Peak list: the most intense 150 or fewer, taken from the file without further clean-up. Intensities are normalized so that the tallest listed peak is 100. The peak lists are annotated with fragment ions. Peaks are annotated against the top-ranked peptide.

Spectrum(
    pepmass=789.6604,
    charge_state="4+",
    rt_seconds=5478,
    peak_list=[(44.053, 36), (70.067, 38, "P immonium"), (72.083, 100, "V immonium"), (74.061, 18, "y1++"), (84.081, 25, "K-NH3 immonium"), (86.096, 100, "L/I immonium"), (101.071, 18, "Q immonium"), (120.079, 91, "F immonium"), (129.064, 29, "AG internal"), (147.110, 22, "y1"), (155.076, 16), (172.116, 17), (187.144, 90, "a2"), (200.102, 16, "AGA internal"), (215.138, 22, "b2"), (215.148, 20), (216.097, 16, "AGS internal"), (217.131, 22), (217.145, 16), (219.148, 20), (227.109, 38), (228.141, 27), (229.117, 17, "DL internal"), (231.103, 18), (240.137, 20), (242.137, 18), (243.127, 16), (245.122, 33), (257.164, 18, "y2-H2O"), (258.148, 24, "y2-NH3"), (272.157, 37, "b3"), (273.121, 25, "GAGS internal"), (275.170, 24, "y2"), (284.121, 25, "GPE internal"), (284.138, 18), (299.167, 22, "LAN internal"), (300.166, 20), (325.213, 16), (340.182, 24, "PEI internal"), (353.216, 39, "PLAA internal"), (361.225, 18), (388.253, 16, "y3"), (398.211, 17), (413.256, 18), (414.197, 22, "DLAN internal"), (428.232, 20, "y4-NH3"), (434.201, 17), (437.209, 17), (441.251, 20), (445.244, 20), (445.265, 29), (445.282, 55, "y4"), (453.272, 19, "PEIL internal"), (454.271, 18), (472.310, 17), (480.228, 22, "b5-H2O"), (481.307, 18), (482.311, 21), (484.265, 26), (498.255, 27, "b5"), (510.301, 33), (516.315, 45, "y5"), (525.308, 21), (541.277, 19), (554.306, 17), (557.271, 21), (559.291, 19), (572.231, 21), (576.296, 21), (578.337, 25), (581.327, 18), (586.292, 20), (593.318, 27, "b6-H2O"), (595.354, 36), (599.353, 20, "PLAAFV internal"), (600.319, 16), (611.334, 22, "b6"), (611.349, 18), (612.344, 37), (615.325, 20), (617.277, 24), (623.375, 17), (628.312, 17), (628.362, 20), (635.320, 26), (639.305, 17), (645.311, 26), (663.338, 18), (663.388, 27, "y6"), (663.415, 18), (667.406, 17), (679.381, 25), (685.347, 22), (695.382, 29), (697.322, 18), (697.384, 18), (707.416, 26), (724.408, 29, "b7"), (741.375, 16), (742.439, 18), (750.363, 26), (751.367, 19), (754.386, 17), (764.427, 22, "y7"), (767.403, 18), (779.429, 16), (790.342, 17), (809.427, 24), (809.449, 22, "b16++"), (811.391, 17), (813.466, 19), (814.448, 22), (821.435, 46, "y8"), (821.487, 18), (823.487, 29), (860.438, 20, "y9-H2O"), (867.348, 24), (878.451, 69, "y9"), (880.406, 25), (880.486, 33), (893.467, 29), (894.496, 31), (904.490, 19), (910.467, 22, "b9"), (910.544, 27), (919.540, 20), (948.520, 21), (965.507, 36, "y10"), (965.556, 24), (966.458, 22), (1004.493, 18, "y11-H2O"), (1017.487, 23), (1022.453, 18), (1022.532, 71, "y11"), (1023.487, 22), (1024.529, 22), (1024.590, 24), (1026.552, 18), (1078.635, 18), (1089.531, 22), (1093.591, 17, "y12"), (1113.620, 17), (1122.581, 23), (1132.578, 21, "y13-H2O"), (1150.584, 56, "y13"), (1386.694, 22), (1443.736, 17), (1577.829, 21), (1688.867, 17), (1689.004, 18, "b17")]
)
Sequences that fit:
1. TLGPEILADLANKPLAAFVAGAGSGGTFAGIQK (prob. 0.99)
Theoretical neutral mass: 3154.7026 Da
Precursor error: -28.5 ppm
Matched intensity: 43%
Protein: cysteine synthase (Lreu_1553, A5VLS2)

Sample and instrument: The sample: organism: Lactobacillus reuteri; strain: ATCC 23272; material: cell pellet; time: 60 h growth; medium: MRS broth, anaerobic. Proteins were cut into peptides with trypsin. For these measurements the instrument was TripleTOF 5600.